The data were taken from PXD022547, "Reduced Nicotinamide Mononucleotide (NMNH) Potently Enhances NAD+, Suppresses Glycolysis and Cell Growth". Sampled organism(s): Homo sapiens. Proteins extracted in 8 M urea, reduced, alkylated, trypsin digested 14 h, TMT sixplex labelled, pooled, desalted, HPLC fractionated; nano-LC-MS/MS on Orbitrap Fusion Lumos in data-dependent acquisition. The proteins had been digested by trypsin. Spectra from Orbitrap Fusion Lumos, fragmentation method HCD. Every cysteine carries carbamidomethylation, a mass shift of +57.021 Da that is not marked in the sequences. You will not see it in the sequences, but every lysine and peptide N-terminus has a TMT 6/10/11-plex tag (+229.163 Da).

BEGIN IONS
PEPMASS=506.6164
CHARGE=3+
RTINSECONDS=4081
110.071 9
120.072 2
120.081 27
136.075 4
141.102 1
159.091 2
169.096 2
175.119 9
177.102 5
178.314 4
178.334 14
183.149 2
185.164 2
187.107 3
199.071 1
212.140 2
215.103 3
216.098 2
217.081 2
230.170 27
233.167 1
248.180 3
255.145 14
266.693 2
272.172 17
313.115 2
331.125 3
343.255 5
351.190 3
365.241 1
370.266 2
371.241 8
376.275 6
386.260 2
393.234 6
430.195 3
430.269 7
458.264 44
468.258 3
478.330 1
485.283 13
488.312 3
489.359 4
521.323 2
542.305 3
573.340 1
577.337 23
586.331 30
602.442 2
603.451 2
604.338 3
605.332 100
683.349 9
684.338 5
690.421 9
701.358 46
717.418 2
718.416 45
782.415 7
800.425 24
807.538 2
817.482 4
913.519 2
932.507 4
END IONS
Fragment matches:
175.119,y1
272.172,y2
371.241,y3
485.283,y4
586.331,y5
701.358,y6
800.425,y7
913.519,y8
458.264,b2
605.332,b3
718.416,b4
817.482,b5
932.507,b6
255.145,y2-NH3
468.258,y4-NH3
683.349,y6-H2O
684.338,y6-NH3
782.415,y7-H2O
430.269,a2
577.337,a3
690.421,a4
187.107,int. VN(+0.98)-CO
199.071,int. N(+0.98)T-H2O
215.103,int. VN(+0.98)
216.098,int. TN
217.081,int. N(+0.98)T
313.115,int. N(+0.98)TN-H2O
331.125,int. N(+0.98)TN
430.195,int. VN(+0.98)TN
120.081,immonium F
230.170,whole tag
Best match: PMFIVN(+0.98)TNVPR
Confidence in the match: secure
PTMs: deamidation on N6 | Molecular formula: C66[13C]4H113N16[15N]O18S | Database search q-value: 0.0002 | Protein: Macrophage migration inhibitory factor (MIF, P14174) | Measured neutral mass: 1516.827 Da